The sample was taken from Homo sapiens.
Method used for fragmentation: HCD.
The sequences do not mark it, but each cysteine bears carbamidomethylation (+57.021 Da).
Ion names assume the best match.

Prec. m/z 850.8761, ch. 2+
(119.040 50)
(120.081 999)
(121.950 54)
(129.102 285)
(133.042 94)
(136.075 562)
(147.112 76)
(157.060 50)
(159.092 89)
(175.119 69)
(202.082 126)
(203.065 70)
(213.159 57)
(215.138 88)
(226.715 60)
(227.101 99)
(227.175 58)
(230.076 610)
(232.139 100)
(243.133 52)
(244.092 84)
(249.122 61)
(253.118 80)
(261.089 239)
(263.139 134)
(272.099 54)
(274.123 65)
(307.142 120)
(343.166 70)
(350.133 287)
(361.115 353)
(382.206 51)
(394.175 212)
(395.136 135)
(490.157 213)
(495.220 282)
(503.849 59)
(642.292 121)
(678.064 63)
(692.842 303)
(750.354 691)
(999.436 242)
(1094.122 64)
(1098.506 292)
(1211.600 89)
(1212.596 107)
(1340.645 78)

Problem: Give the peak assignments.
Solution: {"F immonium": 120.081, "y_1-18": 129.102, "C(cam) immonium": 133.042, "y_1": 147.112, "a_2": 202.082, "LV internal": 213.159, "EL-28 internal": 215.138, "b_2": 230.076, "EL internal": 243.133, "FT internal": 249.122, "ME internal": 261.089, "y_2": 307.142, "b_3": 361.115, "y_3": 394.175, "b_4": 490.157, "y_4": 495.220, "y_5": 642.292, "y_8": 999.436, "y_9": 1098.506, "y_10": 1211.600, "y_10+i": 1212.596, "y_11": 1340.645}

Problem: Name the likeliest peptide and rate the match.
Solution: NDMELVEDIFTSCK
Posterior probability: 99%
Other contenders: nothing close

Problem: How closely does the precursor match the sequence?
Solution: The calculated m/z equals 850.8789; accordingly, the error equals -3.3 ppm.

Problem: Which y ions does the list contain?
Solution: y1, y2, y3, y4, y5, y8, y9, y10 and y11.